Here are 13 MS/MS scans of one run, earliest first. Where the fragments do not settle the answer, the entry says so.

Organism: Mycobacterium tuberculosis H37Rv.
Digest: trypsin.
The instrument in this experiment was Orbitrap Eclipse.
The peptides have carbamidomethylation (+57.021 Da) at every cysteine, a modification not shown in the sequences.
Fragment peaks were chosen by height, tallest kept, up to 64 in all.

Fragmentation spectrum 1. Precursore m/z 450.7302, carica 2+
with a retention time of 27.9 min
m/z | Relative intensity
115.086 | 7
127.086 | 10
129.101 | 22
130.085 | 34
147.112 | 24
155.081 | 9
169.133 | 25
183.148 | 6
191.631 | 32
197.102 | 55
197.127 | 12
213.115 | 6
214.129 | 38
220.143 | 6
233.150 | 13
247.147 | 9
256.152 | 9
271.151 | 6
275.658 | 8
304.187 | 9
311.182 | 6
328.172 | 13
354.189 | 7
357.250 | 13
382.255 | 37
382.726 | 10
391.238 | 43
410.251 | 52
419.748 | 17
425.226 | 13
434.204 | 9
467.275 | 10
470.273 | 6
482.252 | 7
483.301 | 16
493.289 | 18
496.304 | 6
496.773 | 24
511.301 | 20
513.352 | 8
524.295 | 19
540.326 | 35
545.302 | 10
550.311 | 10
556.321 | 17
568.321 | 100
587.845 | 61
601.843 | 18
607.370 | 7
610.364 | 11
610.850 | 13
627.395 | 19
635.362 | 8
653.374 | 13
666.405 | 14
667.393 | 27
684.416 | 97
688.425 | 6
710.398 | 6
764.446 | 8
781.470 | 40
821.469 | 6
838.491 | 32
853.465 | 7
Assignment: no confident match

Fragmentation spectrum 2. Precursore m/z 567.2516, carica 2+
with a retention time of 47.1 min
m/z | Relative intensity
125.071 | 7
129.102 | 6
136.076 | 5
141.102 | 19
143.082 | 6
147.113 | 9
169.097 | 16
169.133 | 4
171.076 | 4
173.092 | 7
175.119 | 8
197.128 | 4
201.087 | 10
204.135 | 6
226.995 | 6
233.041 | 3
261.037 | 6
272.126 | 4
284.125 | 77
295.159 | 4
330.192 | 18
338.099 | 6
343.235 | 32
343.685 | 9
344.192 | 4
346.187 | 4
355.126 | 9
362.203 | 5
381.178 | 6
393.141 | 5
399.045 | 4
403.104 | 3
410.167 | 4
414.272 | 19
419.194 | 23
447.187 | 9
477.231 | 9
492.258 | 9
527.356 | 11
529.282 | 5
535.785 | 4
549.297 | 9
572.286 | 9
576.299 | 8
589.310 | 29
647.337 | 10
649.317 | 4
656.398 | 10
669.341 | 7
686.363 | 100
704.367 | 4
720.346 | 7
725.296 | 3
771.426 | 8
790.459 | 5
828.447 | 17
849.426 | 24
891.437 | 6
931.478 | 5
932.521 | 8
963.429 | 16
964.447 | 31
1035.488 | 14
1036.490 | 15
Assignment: unassigned

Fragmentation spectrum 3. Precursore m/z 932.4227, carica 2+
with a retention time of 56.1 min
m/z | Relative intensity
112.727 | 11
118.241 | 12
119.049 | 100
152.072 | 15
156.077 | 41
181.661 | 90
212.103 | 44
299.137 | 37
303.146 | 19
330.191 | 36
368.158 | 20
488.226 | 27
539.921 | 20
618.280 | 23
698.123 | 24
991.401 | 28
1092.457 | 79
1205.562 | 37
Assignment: PNSSTTALTGSTEEGQFH
Assignment confidence: strong
Modified residues: none | Precursor error: +1.4 ppm | Cleavages seen: 8 of 17 | Organism: Mycobacterium tuberculosis
Identified fragments:
* 156.077 = y1
* 212.103 = b2
* 299.137 = b3
* 303.146 = y2
* 368.158 = b4-H2O
* 488.226 = y4
* 991.401 = y9
* 1092.457 = y10
* 1205.562 = y11

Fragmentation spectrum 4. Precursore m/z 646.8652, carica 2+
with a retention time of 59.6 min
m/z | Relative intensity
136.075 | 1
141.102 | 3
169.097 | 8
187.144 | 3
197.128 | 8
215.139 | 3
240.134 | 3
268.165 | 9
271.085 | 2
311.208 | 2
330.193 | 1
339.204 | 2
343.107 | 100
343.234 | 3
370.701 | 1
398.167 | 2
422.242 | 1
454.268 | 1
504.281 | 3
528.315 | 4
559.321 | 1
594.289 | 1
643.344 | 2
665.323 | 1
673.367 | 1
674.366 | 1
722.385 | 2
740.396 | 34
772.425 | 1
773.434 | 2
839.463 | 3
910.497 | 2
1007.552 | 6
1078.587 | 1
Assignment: LTAPAVPN(+0.98)GQPVK
Assignment confidence: very strong
Modified residues: deamidation on N8 | Precursor error: +1.7 ppm | Cleavages seen: 8 of 12 | Organism: Mycobacterium tuberculosis
Identified fragments:
* 187.144 = a2
* 197.128 = b2-H2O
* 215.139 = b2
* 240.134 = int(APA)
* 268.165 = b3-H2O
* 339.204 = int(APAV)
* 343.234 = y3
* 370.701 = y7^2+
* 398.167 = int(PN(+0.98)GQ)
* 454.268 = b5
* 504.281 = y10^2+
* 528.315 = y5
* 594.289 = int(PN(+0.98)GQPV)
* 643.344 = y6
* 740.396 = y7
* 839.463 = y8
* 910.497 = y9
* 1007.552 = y10
* 1078.587 = y11

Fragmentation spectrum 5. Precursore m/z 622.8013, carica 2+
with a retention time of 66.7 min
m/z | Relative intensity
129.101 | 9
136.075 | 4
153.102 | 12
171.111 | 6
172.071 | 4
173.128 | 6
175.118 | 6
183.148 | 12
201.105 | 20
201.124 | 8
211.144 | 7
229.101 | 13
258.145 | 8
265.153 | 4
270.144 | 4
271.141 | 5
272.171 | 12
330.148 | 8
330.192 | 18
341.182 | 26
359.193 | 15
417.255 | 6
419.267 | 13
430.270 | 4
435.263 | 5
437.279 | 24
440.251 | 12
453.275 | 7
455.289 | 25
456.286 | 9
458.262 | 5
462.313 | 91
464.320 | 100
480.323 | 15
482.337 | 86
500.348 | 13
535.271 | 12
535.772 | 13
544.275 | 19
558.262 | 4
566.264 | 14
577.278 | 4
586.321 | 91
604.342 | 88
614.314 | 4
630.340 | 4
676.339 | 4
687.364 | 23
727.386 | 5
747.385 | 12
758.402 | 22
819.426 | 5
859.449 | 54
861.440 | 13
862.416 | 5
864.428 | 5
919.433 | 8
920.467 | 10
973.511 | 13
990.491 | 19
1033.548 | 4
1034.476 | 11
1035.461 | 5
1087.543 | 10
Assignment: LPDGN(+0.98)GIELCR
Assignment confidence: strong
Modified residues: deamidation on N5 | Precursor error: +1.1 ppm | Cleavages seen: 7 of 10 | Organism: Mycobacterium tuberculosis
Identified fragments:
* 175.118 = y1
* 183.148 = a2
* 211.144 = b2
* 566.264 = y10^2+
* 577.278 = y4
* 747.385 = y6
* 862.416 = y7
* 919.433 = y8
* 1034.476 = y9

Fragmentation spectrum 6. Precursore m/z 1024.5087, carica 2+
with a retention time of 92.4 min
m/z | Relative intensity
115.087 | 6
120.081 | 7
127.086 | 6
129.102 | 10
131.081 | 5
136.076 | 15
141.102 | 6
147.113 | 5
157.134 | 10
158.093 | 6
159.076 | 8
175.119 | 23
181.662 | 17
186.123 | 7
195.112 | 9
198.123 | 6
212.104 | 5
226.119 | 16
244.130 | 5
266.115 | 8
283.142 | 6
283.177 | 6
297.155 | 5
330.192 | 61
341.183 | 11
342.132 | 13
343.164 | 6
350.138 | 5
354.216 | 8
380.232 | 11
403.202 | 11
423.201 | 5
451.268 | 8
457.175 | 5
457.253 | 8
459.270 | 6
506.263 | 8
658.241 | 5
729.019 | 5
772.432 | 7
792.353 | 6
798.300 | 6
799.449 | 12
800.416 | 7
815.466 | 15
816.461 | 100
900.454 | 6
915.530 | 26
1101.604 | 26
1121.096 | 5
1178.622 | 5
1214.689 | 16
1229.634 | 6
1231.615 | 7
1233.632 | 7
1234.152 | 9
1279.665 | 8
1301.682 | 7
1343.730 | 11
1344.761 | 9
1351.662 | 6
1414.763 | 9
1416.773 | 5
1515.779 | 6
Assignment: SASDGNTAELWVPTGSVTVR via the M+1 peak
Assignment confidence: strong
Modified residues: none | Cleavages seen: 8 of 19 | Organism: Mycobacterium tuberculosis
Identified fragments:
* 131.081 = a2
* 158.093 = y1-NH3
* 159.076 = b2
* 175.119 = y1
* 226.119 = int(GSV-H2O)
* 244.130 = int(GSV)
* 343.164 = int(PTGS)
* 816.461 = y8
* 915.530 = y9
* 1101.604 = y10
* 1214.689 = y11
* 1343.730 = y12
* 1414.763 = y13

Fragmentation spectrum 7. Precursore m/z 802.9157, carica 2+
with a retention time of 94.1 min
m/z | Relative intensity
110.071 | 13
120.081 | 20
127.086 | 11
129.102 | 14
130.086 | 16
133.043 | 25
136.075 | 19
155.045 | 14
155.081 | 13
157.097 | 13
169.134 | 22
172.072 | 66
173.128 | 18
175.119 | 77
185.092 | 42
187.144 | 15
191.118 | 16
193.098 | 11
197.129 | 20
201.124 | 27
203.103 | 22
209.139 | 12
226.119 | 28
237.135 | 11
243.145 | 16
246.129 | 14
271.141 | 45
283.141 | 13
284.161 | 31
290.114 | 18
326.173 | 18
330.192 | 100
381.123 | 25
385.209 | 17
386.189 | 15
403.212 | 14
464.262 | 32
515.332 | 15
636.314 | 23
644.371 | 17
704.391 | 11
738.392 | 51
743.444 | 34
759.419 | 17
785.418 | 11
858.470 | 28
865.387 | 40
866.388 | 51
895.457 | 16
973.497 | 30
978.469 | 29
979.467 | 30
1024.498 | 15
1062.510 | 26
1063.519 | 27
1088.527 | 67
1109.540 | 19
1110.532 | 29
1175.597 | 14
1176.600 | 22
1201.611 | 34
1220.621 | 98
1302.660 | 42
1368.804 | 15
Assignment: TTVTLDDDVEQLVR via the M+1 peak
Assignment confidence: very strong
Modified residues: none | Cleavages seen: 10 of 13 | Organism: Mycobacterium tuberculosis
Identified fragments:
* 175.119 = y1
* 185.092 = b2-H2O
* 203.103 = b2
* 284.161 = b3-H2O
* 385.209 = b4-H2O
* 515.332 = y4
* 644.371 = y5
* 743.444 = y6
* 858.470 = y7
* 973.497 = y8
* 1088.527 = y9
* 1201.611 = y10
* 1302.660 = y11

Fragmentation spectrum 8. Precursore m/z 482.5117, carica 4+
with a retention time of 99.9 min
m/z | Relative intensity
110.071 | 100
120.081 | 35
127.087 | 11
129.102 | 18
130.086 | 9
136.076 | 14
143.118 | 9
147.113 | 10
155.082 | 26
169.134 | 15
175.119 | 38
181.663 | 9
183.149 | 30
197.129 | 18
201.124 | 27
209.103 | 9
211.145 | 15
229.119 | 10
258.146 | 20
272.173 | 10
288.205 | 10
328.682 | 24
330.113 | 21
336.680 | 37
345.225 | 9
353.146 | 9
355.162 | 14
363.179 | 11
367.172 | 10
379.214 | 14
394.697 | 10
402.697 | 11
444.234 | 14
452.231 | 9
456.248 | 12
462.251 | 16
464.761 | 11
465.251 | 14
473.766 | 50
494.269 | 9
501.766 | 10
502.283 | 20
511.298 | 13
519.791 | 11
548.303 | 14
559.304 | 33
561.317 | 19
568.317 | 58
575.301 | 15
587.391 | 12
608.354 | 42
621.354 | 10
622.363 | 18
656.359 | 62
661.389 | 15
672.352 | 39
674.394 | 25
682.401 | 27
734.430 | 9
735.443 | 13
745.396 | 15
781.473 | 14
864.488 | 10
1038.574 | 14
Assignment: QAM(+15.99)LPGHAVVLHPGPMVR via the M+1 peak
Assignment confidence: weak
Identified fragments:
* 110.071 = imm. H
* 175.119 = y1
* 328.682 = y6^2+
* 330.113 = b3-NH3
* 363.179 = int(PGHA)
* 402.697 = b8-H2O^2+
* 452.231 = b9-H2O^2+
* 462.251 = int(PGHAV)
* 501.766 = b10-H2O^2+
* 502.283 = y4
* 559.304 = y5
* 561.317 = int(PGHAVV)
* 656.359 = y6

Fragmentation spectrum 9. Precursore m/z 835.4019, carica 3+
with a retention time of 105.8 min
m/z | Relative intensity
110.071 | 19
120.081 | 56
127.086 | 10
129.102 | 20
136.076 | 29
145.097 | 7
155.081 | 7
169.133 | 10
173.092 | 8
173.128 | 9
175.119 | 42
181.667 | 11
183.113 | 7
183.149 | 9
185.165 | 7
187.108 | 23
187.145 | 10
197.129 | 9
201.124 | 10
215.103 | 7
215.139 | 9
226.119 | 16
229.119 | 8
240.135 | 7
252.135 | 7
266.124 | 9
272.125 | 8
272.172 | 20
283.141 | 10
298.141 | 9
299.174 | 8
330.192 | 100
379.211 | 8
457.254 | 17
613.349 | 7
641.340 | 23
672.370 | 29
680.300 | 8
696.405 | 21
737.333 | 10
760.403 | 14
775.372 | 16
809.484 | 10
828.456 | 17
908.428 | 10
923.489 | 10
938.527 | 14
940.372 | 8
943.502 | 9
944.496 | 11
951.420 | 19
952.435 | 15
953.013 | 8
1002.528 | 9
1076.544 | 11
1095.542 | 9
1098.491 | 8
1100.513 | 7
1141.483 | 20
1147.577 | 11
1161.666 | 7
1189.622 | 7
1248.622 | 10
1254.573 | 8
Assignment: HGALDADGVDFSESVELPLM(+15.99)EVR via the M+2 peak
Assignment confidence: strong
Modified residues: oxidation on M20 | Cleavages seen: 10 of 22 | Organism: Mycobacterium tuberculosis
Identified fragments:
* 110.071 = imm. H
* 120.081 = imm. F
* 175.119 = y1
* 266.124 = b3
* 272.125 = int(DGV)
* 283.141 = b6^2+
* 379.211 = b4
* 680.300 = b7
* 696.405 = y6-CH4SO
* 737.333 = b8
* 760.403 = y6
* 809.484 = y7-CH4SO
* 938.527 = y8-CH4SO
* 951.420 = b10
* 1002.528 = y8
* 1098.491 = b11

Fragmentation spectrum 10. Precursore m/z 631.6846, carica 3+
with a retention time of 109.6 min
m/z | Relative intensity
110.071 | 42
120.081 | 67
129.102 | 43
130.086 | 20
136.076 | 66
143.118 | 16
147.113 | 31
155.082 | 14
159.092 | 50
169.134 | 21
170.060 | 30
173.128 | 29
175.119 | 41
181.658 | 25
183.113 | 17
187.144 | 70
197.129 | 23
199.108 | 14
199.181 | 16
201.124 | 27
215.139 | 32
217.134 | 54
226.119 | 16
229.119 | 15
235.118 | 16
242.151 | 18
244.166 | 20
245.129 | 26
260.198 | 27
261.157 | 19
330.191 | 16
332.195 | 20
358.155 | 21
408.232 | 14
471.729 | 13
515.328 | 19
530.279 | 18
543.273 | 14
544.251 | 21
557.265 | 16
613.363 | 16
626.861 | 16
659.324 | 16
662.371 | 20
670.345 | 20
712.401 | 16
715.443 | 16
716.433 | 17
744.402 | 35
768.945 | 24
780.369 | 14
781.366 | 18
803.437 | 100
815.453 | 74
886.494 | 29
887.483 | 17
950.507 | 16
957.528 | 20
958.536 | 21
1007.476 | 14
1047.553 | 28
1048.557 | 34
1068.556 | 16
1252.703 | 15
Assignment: HALHAVEDSVIM(+15.99)LTVLK via the M+1 peak
Assignment confidence: weak
Identified fragments:
* 110.071 = imm. H
* 129.102 = y1-H2O
* 130.086 = y1-NH3
* 147.113 = y1
* 260.198 = y2
* 471.729 = b9-H2O^2+
* 530.279 = b5

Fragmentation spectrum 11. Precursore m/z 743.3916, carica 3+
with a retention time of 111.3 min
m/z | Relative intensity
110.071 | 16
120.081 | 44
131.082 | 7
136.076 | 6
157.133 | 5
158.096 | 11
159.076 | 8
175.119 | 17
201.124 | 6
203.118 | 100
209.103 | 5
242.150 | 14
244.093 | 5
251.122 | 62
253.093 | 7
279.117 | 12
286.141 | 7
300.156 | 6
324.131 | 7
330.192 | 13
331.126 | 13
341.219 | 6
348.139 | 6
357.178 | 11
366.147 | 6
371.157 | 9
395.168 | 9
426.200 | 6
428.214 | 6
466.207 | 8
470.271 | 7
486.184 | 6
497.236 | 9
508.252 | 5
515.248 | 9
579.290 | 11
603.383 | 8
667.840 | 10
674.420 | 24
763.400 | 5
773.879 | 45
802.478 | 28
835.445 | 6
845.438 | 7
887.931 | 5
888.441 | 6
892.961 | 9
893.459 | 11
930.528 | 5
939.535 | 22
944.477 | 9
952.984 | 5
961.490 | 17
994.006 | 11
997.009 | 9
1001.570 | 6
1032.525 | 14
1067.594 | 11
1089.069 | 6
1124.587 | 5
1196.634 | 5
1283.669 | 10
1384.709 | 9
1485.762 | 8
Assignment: LQVLLDPDEW(+3.99)EELREIAR
Assignment confidence: very weak
Identified fragments:
* 175.119 = y1
* 242.150 = b2
* 341.219 = b3
* 470.271 = y4-H2O
* 667.840 = y10^2+
* 773.879 = y12^2+
* 887.931 = y14^2+
* 888.441 = y14^2+ iso1
* 944.477 = y15^2+
* 994.006 = y16^2+

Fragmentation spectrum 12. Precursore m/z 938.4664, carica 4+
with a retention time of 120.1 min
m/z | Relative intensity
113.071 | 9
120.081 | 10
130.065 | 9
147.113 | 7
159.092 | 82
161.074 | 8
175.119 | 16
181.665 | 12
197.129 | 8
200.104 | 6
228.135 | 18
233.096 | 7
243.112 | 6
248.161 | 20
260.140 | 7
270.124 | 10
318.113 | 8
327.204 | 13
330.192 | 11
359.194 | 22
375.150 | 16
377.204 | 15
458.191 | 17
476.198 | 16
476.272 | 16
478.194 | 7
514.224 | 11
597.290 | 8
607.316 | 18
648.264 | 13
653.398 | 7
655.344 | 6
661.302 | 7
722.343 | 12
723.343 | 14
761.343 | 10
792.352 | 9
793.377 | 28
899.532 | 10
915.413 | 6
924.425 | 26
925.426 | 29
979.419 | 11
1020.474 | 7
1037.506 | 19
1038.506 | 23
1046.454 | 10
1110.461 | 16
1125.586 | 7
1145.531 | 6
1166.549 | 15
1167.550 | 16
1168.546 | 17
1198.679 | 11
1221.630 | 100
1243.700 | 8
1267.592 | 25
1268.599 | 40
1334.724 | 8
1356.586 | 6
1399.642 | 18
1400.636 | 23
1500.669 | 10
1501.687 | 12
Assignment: VQVLGGVLTTPELAADAAATAQTSQFVMAM(+15.99)INDEDR via the M+1 peak
Assignment confidence: strong
Modified residues: oxidation on M30 | Cleavages seen: 9 of 35 | Organism: Mycobacterium tuberculosis
Identified fragments:
* 120.081 = imm. F
* 175.119 = y1
* 228.135 = b2
* 327.204 = b3
* 648.264 = y5
* 653.398 = b7
* 761.343 = y6
* 979.419 = y8
* 1046.454 = y9-CH4SO
* 1110.461 = y9
* 1145.531 = y10-CH4SO
* 1356.586 = y11

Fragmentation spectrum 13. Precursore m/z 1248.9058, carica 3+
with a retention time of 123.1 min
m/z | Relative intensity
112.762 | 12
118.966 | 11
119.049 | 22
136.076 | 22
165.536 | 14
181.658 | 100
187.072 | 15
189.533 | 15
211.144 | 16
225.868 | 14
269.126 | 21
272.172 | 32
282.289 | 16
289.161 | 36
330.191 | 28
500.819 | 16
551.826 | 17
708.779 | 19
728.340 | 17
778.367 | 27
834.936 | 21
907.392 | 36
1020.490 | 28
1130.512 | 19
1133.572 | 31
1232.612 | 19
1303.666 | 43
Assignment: GAGEEAGGADWQTIM(+15.99)YEGYAPNGVAVLIECLTDNR via the M+1 peak
Assignment confidence: weak
Close rivals: GAGEEAGGADW(+15.99)QTIMYEGYAPNGVAVLIECLTDNR via the M+1 peak [very weak]
The site of the modification is ambiguous.
Identified fragments (first sequence):
* 136.076 = imm. Y
* 269.126 = int(PNG)
* 289.161 = y2
* 778.367 = y6
* 907.392 = y7
* 1020.490 = y8
* 1133.572 = y9
* 1232.612 = y10
* 1303.666 = y11